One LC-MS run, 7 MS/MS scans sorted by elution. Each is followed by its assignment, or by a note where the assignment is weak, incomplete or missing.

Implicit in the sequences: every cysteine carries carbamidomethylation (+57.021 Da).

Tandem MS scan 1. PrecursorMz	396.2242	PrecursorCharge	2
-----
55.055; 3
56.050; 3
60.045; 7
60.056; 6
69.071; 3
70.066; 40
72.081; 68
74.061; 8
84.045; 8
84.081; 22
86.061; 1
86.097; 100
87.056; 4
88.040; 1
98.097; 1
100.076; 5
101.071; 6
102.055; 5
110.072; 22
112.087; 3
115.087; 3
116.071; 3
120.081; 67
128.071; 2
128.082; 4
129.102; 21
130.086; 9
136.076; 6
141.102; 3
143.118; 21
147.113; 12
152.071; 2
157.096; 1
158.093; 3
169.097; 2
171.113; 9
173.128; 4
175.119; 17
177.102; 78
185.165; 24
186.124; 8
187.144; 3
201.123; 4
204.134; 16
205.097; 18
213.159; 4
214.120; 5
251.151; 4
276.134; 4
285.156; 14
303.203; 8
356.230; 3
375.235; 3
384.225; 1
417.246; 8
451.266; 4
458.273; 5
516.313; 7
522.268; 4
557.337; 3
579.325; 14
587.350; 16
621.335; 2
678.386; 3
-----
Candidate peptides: {"GFAVNVGK": "99%"}
Modified residues: none
Calculated monoisotopic mass: 790.4337 Da
Precursor error: +0.1 ppm
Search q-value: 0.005
Order not fixed by the main ion series: G1-F2
Assigned peaks: 72.081 -> imm(V), 84.081 -> imm(K-NH3), 87.056 -> imm(N), 120.081 -> imm(F), 129.102 -> y1-H2O, 130.086 -> y1-NH3, 143.118 -> internal AV-CO, 147.113 -> y1, 157.096 -> internal VG, 171.113 -> internal AV, 177.102 -> a2, 186.124 -> y2-H2O, 204.134 -> y2, 205.097 -> b2, 214.120 -> internal VN, 276.134 -> b3, 285.156 -> internal AVN, 303.203 -> y3, 384.225 -> internal AVNV, 417.246 -> y4, 516.313 -> y5, 587.350 -> y6

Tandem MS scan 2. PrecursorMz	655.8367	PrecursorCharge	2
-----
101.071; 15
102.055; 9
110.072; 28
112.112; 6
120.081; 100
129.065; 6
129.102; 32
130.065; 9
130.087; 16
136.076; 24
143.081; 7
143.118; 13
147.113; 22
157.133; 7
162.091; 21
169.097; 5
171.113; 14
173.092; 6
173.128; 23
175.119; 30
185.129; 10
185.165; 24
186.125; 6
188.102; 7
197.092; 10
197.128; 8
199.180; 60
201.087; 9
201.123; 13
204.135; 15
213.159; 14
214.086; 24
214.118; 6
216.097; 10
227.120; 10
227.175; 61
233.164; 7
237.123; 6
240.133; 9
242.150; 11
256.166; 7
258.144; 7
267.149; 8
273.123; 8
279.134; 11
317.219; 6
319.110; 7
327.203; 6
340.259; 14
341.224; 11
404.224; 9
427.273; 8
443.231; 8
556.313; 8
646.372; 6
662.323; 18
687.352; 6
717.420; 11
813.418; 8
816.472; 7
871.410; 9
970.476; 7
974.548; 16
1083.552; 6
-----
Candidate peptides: {"[Acetyl]-FM[Oxidation]SAVASVLAEK": "40%"}
Assigned peaks: 102.055 -> imm(E), 120.081 -> imm(F), 129.102 -> y1-H2O, 130.087 -> y1-NH3, 147.113 -> y1, 162.091 -> a1, 242.150 -> internal AVA, 258.144 -> y2-H2O, 273.123 -> b2-CH4SO, 319.110 -> b2-H2O, 646.372 -> y6, 717.420 -> y7, 816.472 -> y8, 974.548 -> y10

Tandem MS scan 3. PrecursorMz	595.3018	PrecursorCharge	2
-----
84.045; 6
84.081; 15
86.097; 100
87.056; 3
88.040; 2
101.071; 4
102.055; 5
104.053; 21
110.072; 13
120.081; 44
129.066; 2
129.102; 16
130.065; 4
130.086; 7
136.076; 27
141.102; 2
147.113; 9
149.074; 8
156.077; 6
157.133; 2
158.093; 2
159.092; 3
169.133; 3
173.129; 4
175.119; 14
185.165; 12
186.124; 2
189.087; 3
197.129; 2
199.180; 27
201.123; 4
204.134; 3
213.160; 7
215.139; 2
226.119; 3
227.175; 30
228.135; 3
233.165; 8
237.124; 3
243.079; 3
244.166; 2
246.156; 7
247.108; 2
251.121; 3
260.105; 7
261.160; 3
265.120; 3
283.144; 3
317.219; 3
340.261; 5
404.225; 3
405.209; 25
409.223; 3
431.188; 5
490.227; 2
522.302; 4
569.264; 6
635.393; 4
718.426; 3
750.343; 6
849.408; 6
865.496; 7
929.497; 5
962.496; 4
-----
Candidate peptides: {"MQFM[Oxidation]LLFSR as its M+1 isotope": "60%"}
Assigned peaks: 84.045 -> imm(Q-NH3), 86.097 -> imm(L/I), 101.071 -> imm(Q), 104.053 -> imm(M), 120.081 -> imm(F), 158.093 -> y1-NH3, 175.119 -> y1, 243.079 -> b2-NH3, 260.105 -> b2, 409.223 -> y3, 522.302 -> y4, 635.393 -> y5, 718.426 -> y6-CH4SO, 865.496 -> y7-CH4SO, 929.497 -> y7

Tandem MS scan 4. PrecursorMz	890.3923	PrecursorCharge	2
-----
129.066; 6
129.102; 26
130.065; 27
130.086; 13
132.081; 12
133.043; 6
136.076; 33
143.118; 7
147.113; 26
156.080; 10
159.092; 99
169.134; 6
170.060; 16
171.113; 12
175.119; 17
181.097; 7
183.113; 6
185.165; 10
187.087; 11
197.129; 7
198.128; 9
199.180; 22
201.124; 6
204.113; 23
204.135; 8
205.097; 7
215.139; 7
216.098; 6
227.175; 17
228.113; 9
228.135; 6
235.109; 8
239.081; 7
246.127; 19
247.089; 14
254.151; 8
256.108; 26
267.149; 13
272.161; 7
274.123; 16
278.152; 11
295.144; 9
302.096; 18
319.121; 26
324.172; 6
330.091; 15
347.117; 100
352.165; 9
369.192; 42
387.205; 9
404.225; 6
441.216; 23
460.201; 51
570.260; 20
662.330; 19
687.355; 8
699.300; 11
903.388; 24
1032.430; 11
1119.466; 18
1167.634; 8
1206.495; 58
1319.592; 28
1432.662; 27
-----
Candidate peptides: {"WCLISSEGFEEYMK as its M+1 isotope": "99%"}
Modified residues: only the fixed ones
Calculated monoisotopic mass: 1777.7691 Da
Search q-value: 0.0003
Order not fixed by the main ion series: W1-C2, G8-F9
Assigned peaks: 129.102 -> y1-H2O, 130.086 -> y1-NH3, 133.043 -> imm(C(cam)), 136.076 -> imm(Y), 147.113 -> y1, 159.092 -> imm(W), 183.113 -> internal IS-H2O, 199.180 -> internal LI-CO, 201.124 -> internal IS, 205.097 -> internal GF, 227.175 -> internal LI, 246.127 -> internal CL-CO, 274.123 -> internal CL, 278.152 -> y2, 319.121 -> a2, 347.117 -> b2, 387.205 -> internal CLI, 441.216 -> y3, 460.201 -> b3, 570.260 -> y4, 699.300 -> y5, 903.388 -> y7, 1032.430 -> y8, 1119.466 -> y9, 1206.495 -> y10, 1319.592 -> y11, 1432.662 -> y12

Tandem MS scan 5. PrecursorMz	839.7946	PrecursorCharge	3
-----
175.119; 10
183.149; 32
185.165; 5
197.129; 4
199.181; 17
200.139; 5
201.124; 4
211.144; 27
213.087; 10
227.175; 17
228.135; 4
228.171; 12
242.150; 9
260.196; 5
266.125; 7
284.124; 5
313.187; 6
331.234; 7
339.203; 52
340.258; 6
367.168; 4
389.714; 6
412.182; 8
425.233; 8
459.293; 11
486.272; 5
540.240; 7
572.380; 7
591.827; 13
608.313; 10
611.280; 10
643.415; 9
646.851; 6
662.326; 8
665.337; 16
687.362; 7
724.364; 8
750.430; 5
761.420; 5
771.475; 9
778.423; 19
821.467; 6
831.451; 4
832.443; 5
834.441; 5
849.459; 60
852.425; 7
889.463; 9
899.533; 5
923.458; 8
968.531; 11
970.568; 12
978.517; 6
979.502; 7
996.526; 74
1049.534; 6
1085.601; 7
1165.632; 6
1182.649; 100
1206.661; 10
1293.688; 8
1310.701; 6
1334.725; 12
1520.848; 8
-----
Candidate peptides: {"HQTLQGLAFPLQPDAQQAIQALK as its M+1 isotope": "99%"}
Modified residues: none
Calculated monoisotopic mass: 2515.3547 Da
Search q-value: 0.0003
Order not fixed by the main ion series: H1-Q2, L4-Q5, P10-L11, L22-K23
Assigned peaks: 183.149 -> internal PL-CO, 211.144 -> internal PL, 213.087 -> internal PD, 242.150 -> internal LQ, 260.196 -> y2, 266.125 -> b2, 284.124 -> internal PDA, 313.187 -> internal QAI, 331.234 -> y3, 339.203 -> internal PLQ, 367.168 -> b3, 389.714 -> b7++, 412.182 -> internal QPDA, 425.233 -> b8++, 459.293 -> y4, 486.272 -> internal FPLQ, 540.240 -> internal PDAQQ, 572.380 -> y5, 591.827 -> y11++, 608.313 -> b5, 611.280 -> internal PDAQQA, 643.415 -> y6, 646.851 -> y12-H2O++, 665.337 -> b6, 750.430 -> a7, 771.475 -> y7, 778.423 -> b7, 821.467 -> a8, 831.451 -> b8-H2O, 849.459 -> b8, 899.533 -> y8, 968.531 -> a9, 970.568 -> y9, 978.517 -> b9-H2O, 979.502 -> b9-NH3, 996.526 -> b9, 1085.601 -> y10, 1165.632 -> y11-NH3, 1182.649 -> y11, 1206.661 -> b11, 1293.688 -> y12-NH3, 1310.701 -> y12, 1334.725 -> b12, 1520.848 -> y14

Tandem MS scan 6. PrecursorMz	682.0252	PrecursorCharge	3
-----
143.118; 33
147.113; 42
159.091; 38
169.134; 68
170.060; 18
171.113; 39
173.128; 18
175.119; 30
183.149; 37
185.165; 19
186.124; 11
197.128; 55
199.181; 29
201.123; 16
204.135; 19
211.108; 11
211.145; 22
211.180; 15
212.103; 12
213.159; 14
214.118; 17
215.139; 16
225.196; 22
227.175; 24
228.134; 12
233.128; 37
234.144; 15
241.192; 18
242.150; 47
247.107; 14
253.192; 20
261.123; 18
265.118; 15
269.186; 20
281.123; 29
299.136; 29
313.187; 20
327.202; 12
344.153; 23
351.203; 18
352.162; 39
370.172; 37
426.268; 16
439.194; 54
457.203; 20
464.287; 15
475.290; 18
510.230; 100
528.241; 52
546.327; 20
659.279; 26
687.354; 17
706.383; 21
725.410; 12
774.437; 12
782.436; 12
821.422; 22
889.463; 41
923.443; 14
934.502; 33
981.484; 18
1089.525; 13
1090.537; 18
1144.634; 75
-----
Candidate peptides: {"[Delta:H(2)C(2)]-AGGSASAMLQPLLDNQIGFK": "90%"}
Modified residues: an acetaldehyde adduct on the N-terminus
Calculated monoisotopic mass: 2043.0459 Da
Precursor error: +3.8 ppm
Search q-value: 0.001
Order not fixed by the main ion series: A1-G3, L9-Q10, P11-L12, N15-Q16, G18-F19
Assigned peaks: 147.113 -> y1, 212.103 -> b3, 281.123 -> b4-H2O, 299.136 -> b4, 351.203 -> y3, 352.162 -> b5-H2O, 370.172 -> b5, 439.194 -> b6-H2O, 457.203 -> b6, 464.287 -> y4, 510.230 -> b7-H2O, 528.241 -> b7, 659.279 -> b8, 706.383 -> y6, 821.422 -> y7, 934.502 -> y8, 1144.634 -> y10

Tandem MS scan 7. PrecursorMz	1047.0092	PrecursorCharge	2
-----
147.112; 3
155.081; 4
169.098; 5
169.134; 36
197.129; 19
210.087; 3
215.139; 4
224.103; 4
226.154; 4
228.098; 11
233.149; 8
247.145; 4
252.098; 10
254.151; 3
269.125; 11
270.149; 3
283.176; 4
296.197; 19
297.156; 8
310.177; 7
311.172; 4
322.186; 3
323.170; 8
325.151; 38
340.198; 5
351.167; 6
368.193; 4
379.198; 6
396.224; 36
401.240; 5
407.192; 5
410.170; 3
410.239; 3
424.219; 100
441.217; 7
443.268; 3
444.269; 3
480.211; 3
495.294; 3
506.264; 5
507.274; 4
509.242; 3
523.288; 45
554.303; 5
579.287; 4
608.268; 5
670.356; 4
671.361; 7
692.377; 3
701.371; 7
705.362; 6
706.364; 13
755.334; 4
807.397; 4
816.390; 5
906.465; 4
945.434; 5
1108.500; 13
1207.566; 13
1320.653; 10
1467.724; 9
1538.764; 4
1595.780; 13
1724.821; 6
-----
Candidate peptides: {"NGPVEGAFIVYEDFLMYK as its M+1 isotope": "99%"}
Modified residues: none
Calculated monoisotopic mass: 2091.0023 Da
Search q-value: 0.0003
Order not fixed by the main ion series: N1-P3
Assigned peaks: 147.112 -> y1, 252.098 -> b3-NH3, 254.151 -> internal GPV, 269.125 -> b3, 310.177 -> y2, 340.198 -> a4, 351.167 -> b4-NH3, 368.193 -> b4, 441.217 -> y3, 480.211 -> b5-NH3, 523.288 -> internal FIVY, 554.303 -> y4, 608.268 -> b7-NH3, 701.371 -> y5, 755.334 -> b8-NH3, 816.390 -> y6, 945.434 -> y7, 1108.500 -> y8, 1207.566 -> y9, 1320.653 -> y10, 1467.724 -> y11, 1538.764 -> y12, 1595.780 -> y13, 1724.821 -> y14

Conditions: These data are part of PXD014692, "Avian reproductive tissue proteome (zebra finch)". The sample originates from Taeniopygia guttata. The study characterises the germline-restricted chromosome (GRC) of the zebra finch and tests whether GRC-linked gene paralogs are translated. Testes from seven males and ovaries from two females were analysed by gel-fractionated shotgun proteomics, searching for peptides specific to GRC-linked versus autosomal paralogs. Recorded for this sample: run type: fraction series; extract: RIPA buffer protein extract, SDS-PAGE in-gel tryptic digest. Digestion: trypsin. For these measurements the instrument was Q Exactive and fragmentation was done by HCD.